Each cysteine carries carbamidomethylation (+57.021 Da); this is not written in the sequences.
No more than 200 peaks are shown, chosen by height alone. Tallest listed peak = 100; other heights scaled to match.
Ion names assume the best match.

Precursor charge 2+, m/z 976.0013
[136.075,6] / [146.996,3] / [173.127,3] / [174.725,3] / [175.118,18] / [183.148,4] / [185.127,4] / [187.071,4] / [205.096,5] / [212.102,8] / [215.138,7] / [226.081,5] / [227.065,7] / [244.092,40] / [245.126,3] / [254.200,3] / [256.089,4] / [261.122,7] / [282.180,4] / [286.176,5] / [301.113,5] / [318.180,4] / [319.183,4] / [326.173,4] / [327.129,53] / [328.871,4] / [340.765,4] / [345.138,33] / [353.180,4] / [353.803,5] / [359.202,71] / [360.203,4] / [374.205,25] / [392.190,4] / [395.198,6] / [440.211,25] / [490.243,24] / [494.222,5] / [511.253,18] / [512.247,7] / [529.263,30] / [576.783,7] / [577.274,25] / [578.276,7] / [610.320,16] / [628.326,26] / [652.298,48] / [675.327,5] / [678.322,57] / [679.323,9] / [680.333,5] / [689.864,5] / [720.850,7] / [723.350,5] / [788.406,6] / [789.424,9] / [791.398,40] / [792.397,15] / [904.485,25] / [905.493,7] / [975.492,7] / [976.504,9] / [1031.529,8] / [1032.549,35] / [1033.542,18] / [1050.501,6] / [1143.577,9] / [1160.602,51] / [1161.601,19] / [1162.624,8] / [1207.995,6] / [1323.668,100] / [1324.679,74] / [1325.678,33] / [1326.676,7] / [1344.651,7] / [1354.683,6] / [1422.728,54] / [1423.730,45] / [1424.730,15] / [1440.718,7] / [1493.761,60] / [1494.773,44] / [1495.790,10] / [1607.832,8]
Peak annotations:
* 175.118 = y_1 +R
* 359.202 = y_3 +PS
* 490.243 = y_4 +M
* 577.274 = y_5 +S
* 678.322 = y_6 +T
* 904.485 = y_8 +IL
* 1032.549 = y_9 +Q
* 1323.668 = y_11 +YQ
* 1422.728 = y_12 +V
* 1493.761 = y_13 +A
* 244.092 = b_2 +DQ
* 345.138 = b_3 +T
* 529.263 = b_5 +LA
* 628.326 = b_6 +V
* 791.398 = b_7 +Y
* 1160.602 = b_10 +QQI
* 245.126 = y_2-NH3
* 226.081 = b_2-H2O
* 227.065 = b_2-NH3
* 327.129 = b_3-H2O
* 440.211 = b_4-H2O
* 511.253 = b_5-H2O
* 610.320 = b_6-H2O
* 1143.577 = b_10-NH3
* 185.127 = internal-LA
* 215.138 = internal-TL
* 286.176 = internal-TLA
* 136.075 = imm Y
* 360.203 = y_3 isotope
* 578.276 = y_5 isotope
* 679.323 = y_6 isotope
* 680.333 = y_6 2nd isotope
* 792.397 = b_7 isotope
* 905.493 = y_8 isotope
* 1161.601 = b_10 isotope
* 1324.679 = y_11 isotope
* 1325.678 = y_11 2nd isotope
* 1326.676 = y_11 3rd isotope
* 1423.730 = y_12 isotope
* 1424.730 = y_12 2nd isotope
* 1494.773 = y_13 isotope
Assignment: DQTLAVYQQILTSMPSR - very strong, 99%
Modifications: none | Formula: C84H139N23O28S | Theoretical neutral mass: 1949.9881 Da | Precursor mass error: -0.0 ppm | Intensity explained: 78% | Cleavages seen: 14 of 16 | Organism: Homo sapiens | Precursor neutral mass: 1949.988 Da | Order taken from the database: D1-Q2, P15-S16

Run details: The sample under study is from Homo sapiens. The sample: strain: K562; treatment: none (nuclear proteome); extract: nuclear extract, FASP digest; method: label-free, UPS2 spike-in. Fragmentation | HCD.